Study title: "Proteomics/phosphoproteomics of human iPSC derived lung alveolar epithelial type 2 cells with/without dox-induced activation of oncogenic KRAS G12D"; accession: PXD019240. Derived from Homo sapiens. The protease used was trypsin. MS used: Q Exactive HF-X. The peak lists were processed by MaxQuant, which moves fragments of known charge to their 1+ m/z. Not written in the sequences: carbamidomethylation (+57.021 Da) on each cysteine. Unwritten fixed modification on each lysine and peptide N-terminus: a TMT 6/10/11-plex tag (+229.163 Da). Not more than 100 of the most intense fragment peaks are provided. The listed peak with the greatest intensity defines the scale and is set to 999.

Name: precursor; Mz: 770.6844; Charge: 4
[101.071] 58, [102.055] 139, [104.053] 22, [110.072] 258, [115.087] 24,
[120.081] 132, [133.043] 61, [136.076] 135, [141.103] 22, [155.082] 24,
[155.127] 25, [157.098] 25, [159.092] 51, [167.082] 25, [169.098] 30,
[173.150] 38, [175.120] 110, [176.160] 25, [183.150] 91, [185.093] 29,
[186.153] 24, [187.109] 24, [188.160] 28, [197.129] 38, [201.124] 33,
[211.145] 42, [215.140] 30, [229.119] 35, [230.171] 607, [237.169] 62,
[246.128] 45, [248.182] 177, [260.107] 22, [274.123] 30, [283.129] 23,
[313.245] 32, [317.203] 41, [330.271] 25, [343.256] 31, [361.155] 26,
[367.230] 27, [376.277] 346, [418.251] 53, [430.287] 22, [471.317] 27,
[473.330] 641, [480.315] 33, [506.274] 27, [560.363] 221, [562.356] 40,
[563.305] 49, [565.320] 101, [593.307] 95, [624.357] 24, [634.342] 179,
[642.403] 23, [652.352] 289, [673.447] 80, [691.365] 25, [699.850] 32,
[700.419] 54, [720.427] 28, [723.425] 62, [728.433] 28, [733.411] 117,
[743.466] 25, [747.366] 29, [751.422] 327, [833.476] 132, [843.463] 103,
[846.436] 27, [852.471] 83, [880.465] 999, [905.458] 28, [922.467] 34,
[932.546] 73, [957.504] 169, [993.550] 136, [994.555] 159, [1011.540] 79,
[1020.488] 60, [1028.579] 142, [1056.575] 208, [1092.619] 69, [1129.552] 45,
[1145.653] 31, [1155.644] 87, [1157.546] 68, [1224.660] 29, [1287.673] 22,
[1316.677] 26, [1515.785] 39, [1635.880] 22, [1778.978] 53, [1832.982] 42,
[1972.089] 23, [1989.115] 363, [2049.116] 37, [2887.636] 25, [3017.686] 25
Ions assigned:
y_1: 376.277
y_2: 473.330
y_2^2: 237.169
y_3: 560.363
y_4: 673.447
y_5: 833.476
y_6: 932.546
y_8: 1145.653
y_13^2: 994.555
b_1: 317.203
b_2: 418.251
b_3: 565.320
b_4: 652.352
b_5: 751.422
b_6: 880.465
b_7: 993.550
b_8: 1092.619
b_14: 2049.116
b_4-H2O: 634.342
b_5-H2O: 733.411
a_4: 624.357
a_5: 723.425
a_6: 852.471
int SP-CO: 157.098
int SP-H2O: 167.082
int SV-H2O: 169.098
int PI-CO: 183.150
int SP: 185.093
int SV: 187.109
int VP: 197.129
int LS: 201.124
int PI: 211.145
int VE: 229.119
int IC-CO: 246.128
int VC: 260.107
int IC: 274.123
int CLS: 361.155
int PICK: 728.433
int CKDN: 747.366
int PICKD: 843.463
int PICKDN: 957.504
E immonium: 102.055
F immonium: 120.081
C(cam) immonium: 133.043
intact tag: 230.171
Best hit: STFSVEIVPICKDNVVCLSPK
Est. probability: 99%
Theoretical neutral mass: 3078.7066 Da | Error: +0.6 ppm | Bonds covered: 16 of 20 | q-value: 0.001 | Protein match: 60S ribosomal export protein NMD3 (NMD3, Q96D46)